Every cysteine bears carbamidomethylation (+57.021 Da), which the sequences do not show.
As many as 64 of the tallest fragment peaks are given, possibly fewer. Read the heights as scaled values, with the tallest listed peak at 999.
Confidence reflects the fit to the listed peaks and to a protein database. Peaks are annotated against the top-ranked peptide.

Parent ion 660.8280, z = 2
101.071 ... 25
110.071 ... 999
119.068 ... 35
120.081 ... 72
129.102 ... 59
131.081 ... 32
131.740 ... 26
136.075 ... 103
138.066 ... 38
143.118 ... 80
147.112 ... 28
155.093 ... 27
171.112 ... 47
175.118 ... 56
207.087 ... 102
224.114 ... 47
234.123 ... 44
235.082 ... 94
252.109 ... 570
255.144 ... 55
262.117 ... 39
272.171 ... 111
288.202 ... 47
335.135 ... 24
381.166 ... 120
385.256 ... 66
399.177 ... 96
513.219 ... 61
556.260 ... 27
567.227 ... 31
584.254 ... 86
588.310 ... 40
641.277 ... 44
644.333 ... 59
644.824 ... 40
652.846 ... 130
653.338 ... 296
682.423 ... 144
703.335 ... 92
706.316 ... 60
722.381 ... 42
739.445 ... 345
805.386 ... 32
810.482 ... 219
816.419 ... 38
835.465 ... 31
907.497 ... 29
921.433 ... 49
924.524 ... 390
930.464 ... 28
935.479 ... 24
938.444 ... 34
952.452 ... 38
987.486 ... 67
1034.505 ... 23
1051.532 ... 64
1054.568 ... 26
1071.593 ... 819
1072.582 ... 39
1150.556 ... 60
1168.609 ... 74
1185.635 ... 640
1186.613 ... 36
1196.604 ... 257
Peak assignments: 175.12 y1, 288.20 y2, 588.31 y5, 703.34 y6, 816.42 y7, 930.46 y8, 987.49 y9, 1150.56 y10, 171.11 b2, 143.12 a2, 101.07 imm Q, 136.08 imm Y
Peptide: AVYGNIDGQDIR (90%)
Precursor mass error: -4.2 ppm | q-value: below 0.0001 | Measured neutral mass: 1319.641 Da

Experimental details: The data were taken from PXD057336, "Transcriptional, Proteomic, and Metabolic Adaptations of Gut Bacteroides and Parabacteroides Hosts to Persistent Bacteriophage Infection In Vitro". The sample was digested using trypsin. Fragmentation: HCD; instrument: Orbitrap Exploris 480.